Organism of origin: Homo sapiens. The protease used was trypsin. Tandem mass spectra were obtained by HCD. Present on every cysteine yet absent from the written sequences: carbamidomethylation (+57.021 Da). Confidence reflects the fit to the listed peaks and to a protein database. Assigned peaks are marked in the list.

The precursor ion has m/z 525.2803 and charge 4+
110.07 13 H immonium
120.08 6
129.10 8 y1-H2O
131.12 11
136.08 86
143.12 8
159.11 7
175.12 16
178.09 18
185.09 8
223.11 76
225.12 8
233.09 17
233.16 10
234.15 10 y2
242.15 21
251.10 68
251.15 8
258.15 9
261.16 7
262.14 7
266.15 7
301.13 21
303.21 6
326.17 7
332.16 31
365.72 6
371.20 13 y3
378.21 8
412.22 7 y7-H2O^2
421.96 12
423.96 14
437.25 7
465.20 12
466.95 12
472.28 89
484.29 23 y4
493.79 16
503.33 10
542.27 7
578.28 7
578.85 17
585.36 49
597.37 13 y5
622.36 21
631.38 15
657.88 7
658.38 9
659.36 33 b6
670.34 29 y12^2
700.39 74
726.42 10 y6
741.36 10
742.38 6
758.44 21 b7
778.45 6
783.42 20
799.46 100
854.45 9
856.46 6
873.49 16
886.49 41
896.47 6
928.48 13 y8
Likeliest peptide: ASLHLHVPSVQSDELLHSK picked at isotope +1
Reliability: 50%
Alternative assignments: ASLHLHVPSVQ[Deamidated]SDELLHSK (40%)
Deamidation and a 13C precursor both add about 1 Da.
Protein match: Mediator of RNA polymerase II transcription subunit 13 (MED13, Q9UHV7); Location: 2098-2116